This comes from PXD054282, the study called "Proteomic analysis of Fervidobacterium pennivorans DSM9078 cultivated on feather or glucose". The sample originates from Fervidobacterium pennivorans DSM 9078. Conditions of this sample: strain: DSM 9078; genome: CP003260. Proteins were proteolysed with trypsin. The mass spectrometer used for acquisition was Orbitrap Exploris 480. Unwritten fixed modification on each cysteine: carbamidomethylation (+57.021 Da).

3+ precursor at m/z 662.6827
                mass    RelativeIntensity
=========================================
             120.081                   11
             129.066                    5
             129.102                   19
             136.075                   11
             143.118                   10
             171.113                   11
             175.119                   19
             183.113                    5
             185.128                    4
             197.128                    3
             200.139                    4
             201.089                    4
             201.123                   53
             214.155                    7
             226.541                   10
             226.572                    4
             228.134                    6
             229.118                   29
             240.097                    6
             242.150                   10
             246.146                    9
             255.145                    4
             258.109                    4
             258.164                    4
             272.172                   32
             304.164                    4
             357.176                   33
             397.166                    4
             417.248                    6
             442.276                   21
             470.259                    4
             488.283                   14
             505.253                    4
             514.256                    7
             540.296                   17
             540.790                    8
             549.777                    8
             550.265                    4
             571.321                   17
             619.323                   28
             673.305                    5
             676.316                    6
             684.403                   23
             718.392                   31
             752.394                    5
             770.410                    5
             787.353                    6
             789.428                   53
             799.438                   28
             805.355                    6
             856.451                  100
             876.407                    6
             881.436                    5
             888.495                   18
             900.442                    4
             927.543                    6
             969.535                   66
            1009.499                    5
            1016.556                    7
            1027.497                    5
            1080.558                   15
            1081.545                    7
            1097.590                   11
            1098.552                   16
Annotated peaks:
y1	175.119
y2	304.164
y3	417.248
y4	488.283
y5	619.323
y6	718.392
y7	789.428
y8	888.495
y10	1016.556
b2	258.109
b7	770.410
b10	1027.497
b10++	514.256
b11	1098.552
b11++	549.777
y17-NH3++	856.451
b2-H2O	240.097
b7-H2O	752.394
b8-H2O	881.436
b10-H2O	1009.499
b10-H2O++	505.253
int(GAV)	228.134
int(AVA)	242.150
Candidate: EQAKIAEEAGAVAVMALER [99%]
Mods: none
Calculated mass: 1985.0252 Da
Intensity explained: 41%
Bond coverage: 12 of 18
From protein: Pyridoxal 5'-phosphate synthase subunit PdxS (pdxS, H9UEX8)
Measured neutral mass: 1985.026 Da
Peptide ends: one end was not made by the enzyme